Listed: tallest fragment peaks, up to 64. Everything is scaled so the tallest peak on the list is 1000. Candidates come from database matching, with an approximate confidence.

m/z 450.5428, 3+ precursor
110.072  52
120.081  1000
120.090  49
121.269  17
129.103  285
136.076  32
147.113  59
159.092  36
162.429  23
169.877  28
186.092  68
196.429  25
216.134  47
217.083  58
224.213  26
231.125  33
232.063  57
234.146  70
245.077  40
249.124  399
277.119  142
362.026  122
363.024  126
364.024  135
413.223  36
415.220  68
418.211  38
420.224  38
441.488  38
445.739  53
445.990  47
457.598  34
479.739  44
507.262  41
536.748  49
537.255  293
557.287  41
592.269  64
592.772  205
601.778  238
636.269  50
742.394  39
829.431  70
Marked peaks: 147.113 is y1, 234.146 is y2, 420.224 is y3, 557.287 is y4, 742.394 is y6, 829.431 is y7, 415.220 is y7^2+, 479.739 is y8^2+, 537.255 is y9^2+, 601.778 is y10^2+, 277.119 is b2, 129.103 is y1-H2O, 216.134 is y2-H2O, 592.772 is y10-H2O^2+, 249.124 is a2, 217.083 is internal-ES, 245.077 is internal-ED, 110.072 is imm. H, 120.081 is imm. F, 159.092 is imm. W
Proposed peptide: FEDESGKHWSK - 0.99
Mods: none
Explained intensity: 73%
Bonds covered: 9 of 10
Protein match: D-aminoacyl-tRNA deacylase 1 (DTD1, Q8TEA8)
Protein positions: 55-65
Organism: Homo sapiens

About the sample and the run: Taxon: Homo sapiens. Which fragmentation method? HCD.